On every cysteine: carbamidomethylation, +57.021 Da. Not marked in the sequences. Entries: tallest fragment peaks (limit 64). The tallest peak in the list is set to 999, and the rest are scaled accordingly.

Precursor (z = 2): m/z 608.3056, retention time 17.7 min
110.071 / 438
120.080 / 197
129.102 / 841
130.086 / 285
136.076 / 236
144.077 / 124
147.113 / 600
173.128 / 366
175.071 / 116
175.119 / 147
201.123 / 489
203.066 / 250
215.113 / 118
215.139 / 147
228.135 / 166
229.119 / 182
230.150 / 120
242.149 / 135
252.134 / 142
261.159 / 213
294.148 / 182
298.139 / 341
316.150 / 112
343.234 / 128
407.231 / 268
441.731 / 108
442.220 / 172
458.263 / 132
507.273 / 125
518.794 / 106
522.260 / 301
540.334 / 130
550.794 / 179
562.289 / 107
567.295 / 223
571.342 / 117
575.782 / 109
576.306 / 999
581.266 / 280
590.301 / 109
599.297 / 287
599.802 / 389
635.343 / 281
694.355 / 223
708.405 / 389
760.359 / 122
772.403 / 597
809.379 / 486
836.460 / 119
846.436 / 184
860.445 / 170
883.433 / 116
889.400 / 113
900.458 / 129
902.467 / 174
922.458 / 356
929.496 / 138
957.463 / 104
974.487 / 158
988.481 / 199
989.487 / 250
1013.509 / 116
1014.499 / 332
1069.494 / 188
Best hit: DSLQHIDLM[Oxidation]K
Confidence in the match: high, 99%
Mass error: +0.1 ppm
Intensity explained: 72%
Bond coverage: 9 of 9
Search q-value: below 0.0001
Source protein: Monoglyceride lipase (mgll, A0A2U9BYP7)
Position in protein: 138-147
Order not shown by the fragments: none
Peak identities:
m/z 147.113: y1
m/z 294.148: y2
m/z 407.231: y3
m/z 522.260: y4
m/z 635.343: y5
m/z 772.403: y6
m/z 900.458: y7
m/z 507.273: y8^2
m/z 550.794: y9^2
m/z 203.066: b2
m/z 316.150: b3
m/z 581.266: b5
m/z 694.355: b6
m/z 809.379: b7
m/z 922.458: b8
m/z 1069.494: b9
m/z 129.102: y1-H2O
m/z 130.086: y1-NH3
m/z 230.150: y2-CH4SO
m/z 343.234: y3-CH4SO
m/z 458.263: y4-CH4SO
m/z 571.342: y5-CH4SO
m/z 708.405: y6-CH4SO
m/z 836.460: y7-CH4SO
m/z 883.433: y7-NH3
m/z 441.731: y7-H2O^2
m/z 442.220: y7-NH3^2
m/z 518.794: y9-CH4SO^2
m/z 298.139: b3-H2O
m/z 175.071: a2
m/z 576.306: precursor-CH4SO^2
m/z 599.297: precursor-H2O^2
m/z 173.128: int SL-CO
m/z 201.123: int SL
m/z 229.119: int ID
m/z 242.149: int LQ
m/z 110.071: imm. H
m/z 599.802: precursor-H2O^2 M+1

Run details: The origin of the sample is Scophthalmus maximus. Sample details: material: liver lipid droplets; time: 48 hours post-injection; treatment: PBS injection (control). The digestion used trypsin. Which instrument and fragmentation? Q Exactive HF and HCD.